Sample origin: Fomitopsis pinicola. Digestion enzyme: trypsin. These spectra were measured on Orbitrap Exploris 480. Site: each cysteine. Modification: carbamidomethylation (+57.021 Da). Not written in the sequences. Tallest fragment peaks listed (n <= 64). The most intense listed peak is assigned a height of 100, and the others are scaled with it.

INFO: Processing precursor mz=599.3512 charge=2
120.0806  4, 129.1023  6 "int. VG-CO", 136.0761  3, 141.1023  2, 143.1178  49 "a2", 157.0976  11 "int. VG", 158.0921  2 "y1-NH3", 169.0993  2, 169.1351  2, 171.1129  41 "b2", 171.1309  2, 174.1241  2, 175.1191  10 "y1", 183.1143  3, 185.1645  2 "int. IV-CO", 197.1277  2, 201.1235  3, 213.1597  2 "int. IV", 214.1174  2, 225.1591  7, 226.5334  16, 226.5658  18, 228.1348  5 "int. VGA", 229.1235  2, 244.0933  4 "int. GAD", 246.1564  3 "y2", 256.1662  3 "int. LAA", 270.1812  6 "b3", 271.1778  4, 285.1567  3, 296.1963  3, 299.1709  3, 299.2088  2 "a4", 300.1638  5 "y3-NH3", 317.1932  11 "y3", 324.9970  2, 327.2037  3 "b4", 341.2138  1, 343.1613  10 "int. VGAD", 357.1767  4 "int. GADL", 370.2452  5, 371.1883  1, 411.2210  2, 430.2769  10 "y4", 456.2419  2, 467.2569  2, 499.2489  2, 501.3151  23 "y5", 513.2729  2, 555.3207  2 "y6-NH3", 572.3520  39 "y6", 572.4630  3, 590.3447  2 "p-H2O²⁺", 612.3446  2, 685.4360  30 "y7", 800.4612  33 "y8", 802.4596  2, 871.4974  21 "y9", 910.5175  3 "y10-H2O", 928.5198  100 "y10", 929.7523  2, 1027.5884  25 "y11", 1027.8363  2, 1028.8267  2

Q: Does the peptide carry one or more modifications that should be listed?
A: None.

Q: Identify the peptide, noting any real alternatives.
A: GIVGADLAAIAAR, probability 99%

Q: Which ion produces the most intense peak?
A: m/z 928.5198 is identified as y10, representing the last 10 residues (GADLAAIAAR), charge 1+.